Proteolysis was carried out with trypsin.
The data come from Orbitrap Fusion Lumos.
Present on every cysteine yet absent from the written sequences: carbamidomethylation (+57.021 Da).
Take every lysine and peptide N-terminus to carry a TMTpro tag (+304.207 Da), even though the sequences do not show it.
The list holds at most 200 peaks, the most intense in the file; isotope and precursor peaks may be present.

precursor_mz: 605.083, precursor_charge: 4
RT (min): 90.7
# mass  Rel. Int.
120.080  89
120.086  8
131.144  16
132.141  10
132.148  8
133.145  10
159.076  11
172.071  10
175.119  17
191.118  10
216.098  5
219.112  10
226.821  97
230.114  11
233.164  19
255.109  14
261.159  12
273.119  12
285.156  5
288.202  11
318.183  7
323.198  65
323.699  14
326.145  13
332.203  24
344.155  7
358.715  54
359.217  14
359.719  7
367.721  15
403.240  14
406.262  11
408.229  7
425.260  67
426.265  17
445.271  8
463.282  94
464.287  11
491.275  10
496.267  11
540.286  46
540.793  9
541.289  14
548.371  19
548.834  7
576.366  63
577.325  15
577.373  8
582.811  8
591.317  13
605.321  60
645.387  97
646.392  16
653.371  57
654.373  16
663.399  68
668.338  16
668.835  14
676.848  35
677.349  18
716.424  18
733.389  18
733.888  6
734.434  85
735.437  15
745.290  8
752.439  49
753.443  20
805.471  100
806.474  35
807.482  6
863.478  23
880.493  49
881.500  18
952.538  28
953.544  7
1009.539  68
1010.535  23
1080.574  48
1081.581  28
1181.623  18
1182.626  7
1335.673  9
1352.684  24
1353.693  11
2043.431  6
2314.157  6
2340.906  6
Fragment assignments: 120.080 is imm(F), 131.144 is tag reporter, 132.141 is tag reporter, 132.148 is tag reporter, 133.145 is tag reporter, 159.076 is int(SA), 172.071 is int(GN), 175.119 is y1, 191.118 is int(AF-28), 216.098 is int(NT), 219.112 is int(AF), 230.114 is int(SAA), 233.164 is int(FL-28), 255.109 is int(GNT-18), 261.159 is int(FL), 273.119 is int(GNT), 285.156 is int(LGN), 288.202 is y2, 318.183 is y5-18^2, 344.155 is int(GNTA), 367.721 is y6-18^2, 406.262 is b1, 425.260 is y3, 426.265 is y3 isotope, 445.271 is b2-18, 463.282 is b2, 464.287 is b2 isotope, 496.267 is y8-18^2, 540.286 is y4, 541.289 is y4 isotope, 548.371 is a3, 576.366 is b3, 577.373 is b3 isotope, 591.317 is y10^2, 645.387 is b4-18, 646.392 is b4-18 isotope, 653.371 is y5, 654.373 is y5 isotope, 663.399 is b4, 668.338 is y12-17^2, 668.835 is y12-17^2 isotope, 676.848 is y12^2, 677.349 is y12^2 isotope, 716.424 is b5-18, 733.389 is y13^2, 733.888 is y13^2 isotope, 734.434 is b5, 735.437 is b5 isotope, 752.439 is y6, 753.443 is y6 isotope, 805.471 is b6, 806.474 is b6 isotope, 807.482 is b6 2nd isotope, 863.478 is y7-17, 880.493 is y7, 881.500 is y7 isotope, 952.538 is b7, 953.544 is b7 isotope, 1009.539 is y8, 1010.535 is y8 isotope, 1080.574 is y9, 1081.581 is y9 isotope, 1181.623 is y10, 1182.626 is y10 isotope, 1335.673 is y12-17, 1352.684 is y12, 1353.693 is y12 isotope
Proposed peptide: TGISAAFLGNTAEQVIDHLR [0.99]
Theoretical neutral mass: 2416.3035 Da; Matched intensity: 80%; Precursor neutral mass: 2416.303 Da; Order taken from the database: G9-N10